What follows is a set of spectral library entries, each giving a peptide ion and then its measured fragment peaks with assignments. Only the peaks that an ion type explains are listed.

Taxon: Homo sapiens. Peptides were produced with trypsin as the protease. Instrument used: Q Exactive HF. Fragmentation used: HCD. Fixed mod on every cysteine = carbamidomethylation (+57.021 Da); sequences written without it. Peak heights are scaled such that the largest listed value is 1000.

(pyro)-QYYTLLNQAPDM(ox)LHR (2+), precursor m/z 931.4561
136.076=504 "immonium Y"
175.119=183 "y(1)"
243.109=63 "int NQ"
247.108=123 "a(2)"
312.179=68 "y(2)"
438.165=177 "b(3)"
508.298=134 "y(4)-64"
511.221=75 "a(4)"
521.203=1000 "b(4)-18"
539.214=563 "b(4)"
572.298=92 "y(4)"
634.287=455 "b(5)-18"
652.297=158 "b(5)"
720.379=367 "y(6)-64"
765.381=62 "b(6)"
784.377=469 "y(6)"
791.416=234 "y(7)-64"
855.415=274 "y(7)"
919.474=121 "y(8)-64"
1033.516=395 "y(9)-64"
1080.494=81 "y(9)-17"
1097.515=338 "y(9)"
1146.603=253 "y(10)-64"
1210.606=156 "y(10)"
1259.682=68 "y(11)-64"
ID confidence: 0.90